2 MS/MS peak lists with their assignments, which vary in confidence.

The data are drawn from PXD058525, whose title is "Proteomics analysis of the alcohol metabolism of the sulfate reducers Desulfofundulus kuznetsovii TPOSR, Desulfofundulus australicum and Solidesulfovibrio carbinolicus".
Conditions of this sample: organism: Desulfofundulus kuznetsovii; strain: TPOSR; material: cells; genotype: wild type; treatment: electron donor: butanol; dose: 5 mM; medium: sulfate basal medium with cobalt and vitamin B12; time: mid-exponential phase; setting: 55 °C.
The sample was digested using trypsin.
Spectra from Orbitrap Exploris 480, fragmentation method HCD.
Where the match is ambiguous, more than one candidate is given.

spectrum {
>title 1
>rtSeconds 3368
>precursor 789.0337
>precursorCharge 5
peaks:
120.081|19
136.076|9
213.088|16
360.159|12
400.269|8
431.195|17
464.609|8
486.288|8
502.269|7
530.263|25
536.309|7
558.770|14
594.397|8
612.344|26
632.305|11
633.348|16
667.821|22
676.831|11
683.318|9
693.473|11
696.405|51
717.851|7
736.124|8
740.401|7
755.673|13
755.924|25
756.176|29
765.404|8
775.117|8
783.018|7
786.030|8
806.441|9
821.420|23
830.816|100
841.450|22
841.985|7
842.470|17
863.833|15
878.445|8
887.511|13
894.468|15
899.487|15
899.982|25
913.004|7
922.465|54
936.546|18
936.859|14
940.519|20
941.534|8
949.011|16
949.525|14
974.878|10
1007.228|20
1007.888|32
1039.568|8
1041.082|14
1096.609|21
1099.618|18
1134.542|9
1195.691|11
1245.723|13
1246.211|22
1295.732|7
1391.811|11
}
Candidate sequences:
1) [Acetyl]-MRVVFM[Oxidation]GTPDFAVPALKALVGAGYPVVGVVTQPDRPK (prob. 55%)
2) [Acetyl]-M[Oxidation]RVVFMGTPDFAVPALKALVGAGYPVVGVVTQPDRPK (prob. 30%)
The peaks do not settle the modification site.
Explained peaks, taking the likeliest candidate: y3+ 400.269, y5+ 612.344, y6+ 740.401, y7+ 841.450, y8+ 940.519, y10+ 1096.609, y11+ 1195.691, y13+ 1391.811, y13++ 696.405, y13+++ 464.609, y15++ 806.441, b9-H2O++ 530.263, internal PDFA 431.195, internal PALKAL 594.397, imm(F) 120.081, imm(Y) 136.076

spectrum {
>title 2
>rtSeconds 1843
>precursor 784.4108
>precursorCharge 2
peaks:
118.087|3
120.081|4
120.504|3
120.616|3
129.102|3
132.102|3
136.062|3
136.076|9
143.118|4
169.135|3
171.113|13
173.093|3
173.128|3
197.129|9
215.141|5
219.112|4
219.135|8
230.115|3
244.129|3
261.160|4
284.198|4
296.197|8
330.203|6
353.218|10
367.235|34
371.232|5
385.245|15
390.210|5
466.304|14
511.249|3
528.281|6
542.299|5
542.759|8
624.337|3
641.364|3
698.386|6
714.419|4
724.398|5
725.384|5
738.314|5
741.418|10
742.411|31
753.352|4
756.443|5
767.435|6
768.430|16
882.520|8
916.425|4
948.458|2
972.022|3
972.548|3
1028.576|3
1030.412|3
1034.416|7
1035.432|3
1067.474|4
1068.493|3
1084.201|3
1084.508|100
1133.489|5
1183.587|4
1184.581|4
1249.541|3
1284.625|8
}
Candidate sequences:
1) AVITVPAYFTDSQR (prob. 99%)
Precursor error: +1.8 ppm; Backbone bonds with an ion: 7 of 13; Stretches of unproven order: A1-V2, P6-A7, F9-D11, S12-R14
Explained peaks: y3+ 390.210, y6+ 753.352, y7+ 916.425, y9+ 1084.508, y9++ 542.759, y10+ 1183.587, y11+ 1284.625, b2+ 171.113, b3+ 284.198, b4+ 385.245, y9-NH3+ 1067.474, b4-H2O+ 367.235, b5-H2O+ 466.304, a2+ 143.118, internal VP-CO 169.135, internal VP 197.129, internal IT 215.141, imm(F) 120.081, imm(Y) 136.076, y10+ isotope 1184.581